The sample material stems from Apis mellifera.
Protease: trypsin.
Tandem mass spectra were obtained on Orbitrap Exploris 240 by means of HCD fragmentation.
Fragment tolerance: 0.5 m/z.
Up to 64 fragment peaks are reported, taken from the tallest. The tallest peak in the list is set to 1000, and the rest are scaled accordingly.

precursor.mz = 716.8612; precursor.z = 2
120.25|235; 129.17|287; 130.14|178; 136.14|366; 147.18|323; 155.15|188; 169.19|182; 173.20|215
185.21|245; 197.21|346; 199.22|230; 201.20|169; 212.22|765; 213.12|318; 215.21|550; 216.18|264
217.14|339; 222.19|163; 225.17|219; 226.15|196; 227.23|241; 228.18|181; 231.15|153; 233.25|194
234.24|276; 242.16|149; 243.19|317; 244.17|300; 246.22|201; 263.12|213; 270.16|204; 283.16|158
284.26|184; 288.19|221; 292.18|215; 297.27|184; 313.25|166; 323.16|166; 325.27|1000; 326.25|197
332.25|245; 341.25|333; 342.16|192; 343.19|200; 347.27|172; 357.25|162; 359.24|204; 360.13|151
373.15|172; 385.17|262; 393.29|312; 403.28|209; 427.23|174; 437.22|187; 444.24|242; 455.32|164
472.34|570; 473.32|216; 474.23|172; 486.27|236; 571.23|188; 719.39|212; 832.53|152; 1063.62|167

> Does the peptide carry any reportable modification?
No, there is none to report.

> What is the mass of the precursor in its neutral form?
The calculation (m/z − 1.00728) × 2 returns 1431.708 Da.

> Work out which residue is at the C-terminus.
It is lysine (K).

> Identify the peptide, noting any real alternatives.
ELQTEIEQDISK (prob. 0.99)

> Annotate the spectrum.
y1 +K at 147.18, y2 +S at 234.24, y3 +I at 347.27, y6 +EQD at 719.39, y7 +I at 832.53, b2 +EL at 243.19, b4 +QT at 472.34, y1-H2O at 129.17, b2-H2O at 225.17, b4-NH3 at 455.32, a2 at 215.21, a3 at 343.19, a4 or y4-H2O at 444.24, b4 isotope at 473.32

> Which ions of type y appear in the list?
y1, y2, y3, y6 and y7.

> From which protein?
CDK5 regulatory subunit-associated protein 3 (727480, A0A7M7LMA2), residues 487 to 498.

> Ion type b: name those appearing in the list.
b2 and b4.

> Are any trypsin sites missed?
Missed sites: 0.